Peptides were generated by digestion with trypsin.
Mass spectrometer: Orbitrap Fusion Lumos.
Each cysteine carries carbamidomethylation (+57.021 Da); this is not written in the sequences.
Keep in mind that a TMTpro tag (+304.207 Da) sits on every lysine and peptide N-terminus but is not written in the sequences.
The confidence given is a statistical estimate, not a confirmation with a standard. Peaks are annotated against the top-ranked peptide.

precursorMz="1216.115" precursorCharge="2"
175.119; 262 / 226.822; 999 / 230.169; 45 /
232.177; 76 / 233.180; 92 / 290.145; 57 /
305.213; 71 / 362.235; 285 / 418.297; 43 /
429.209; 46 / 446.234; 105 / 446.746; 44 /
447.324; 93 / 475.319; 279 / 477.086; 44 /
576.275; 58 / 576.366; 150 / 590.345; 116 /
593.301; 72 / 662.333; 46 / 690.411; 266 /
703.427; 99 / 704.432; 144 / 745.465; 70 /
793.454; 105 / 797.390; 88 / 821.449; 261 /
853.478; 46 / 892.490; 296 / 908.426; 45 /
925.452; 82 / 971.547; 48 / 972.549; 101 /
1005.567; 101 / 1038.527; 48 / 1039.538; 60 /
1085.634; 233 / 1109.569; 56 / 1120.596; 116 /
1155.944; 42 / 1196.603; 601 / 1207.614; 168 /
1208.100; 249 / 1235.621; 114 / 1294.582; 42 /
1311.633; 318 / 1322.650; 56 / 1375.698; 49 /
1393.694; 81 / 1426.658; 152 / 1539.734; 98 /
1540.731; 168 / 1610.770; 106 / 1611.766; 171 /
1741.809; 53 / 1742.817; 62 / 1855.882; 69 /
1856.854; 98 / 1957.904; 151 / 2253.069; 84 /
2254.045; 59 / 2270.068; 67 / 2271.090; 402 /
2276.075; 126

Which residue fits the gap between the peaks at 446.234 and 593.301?
It works out to 147.067, which fits phenylalanine (F) (residue mass 147.068).

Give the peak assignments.
1196.60 y11, 1311.63 y12, 892.49 b6, 362.24 b1, 475.32 b2, 690.41 b4, 175.12 y1, 821.45 b5, 1611.77 y15 isotope, 1207.61 p-NH3 2+, 1540.73 y14 isotope, 1426.66 y13, 576.37 b3, 1120.60 b8, 1235.62 b9, 1610.77 y15, 793.45 a5, 446.23 y4, 1005.57 b7, 1539.73 y14, 447.32 a2, 797.39 y7, 925.45 y8, 1393.69 b11, 593.30 y5, 305.21 intact tag, 1855.88 y17, 1742.82 y16 isotope, 1039.54 y9 isotope, 576.28 y5-NH3, 290.15 y2, 1109.57 y10, 1322.65 b10, 1741.81 y16, 1038.53 y9, 429.21 y4-NH3, 908.43 y8-NH3

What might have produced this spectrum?
* GLTNMALDDSALQGFFGVDR, probability 0.99

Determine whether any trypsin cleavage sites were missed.
No missed sites.

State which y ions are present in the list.
y1, y2, y4, y5, y7, y8, y9, y10, y11, y12, y13, y14, y15, y16 and y17.

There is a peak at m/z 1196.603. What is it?
m/z: 1196.603 | Ion: y11 | Description: the last 11 residues (SALQGFFGVDR), charge 1+

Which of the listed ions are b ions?
b1, b2, b3, b4, b5, b6, b7, b8, b9, b10 and b11.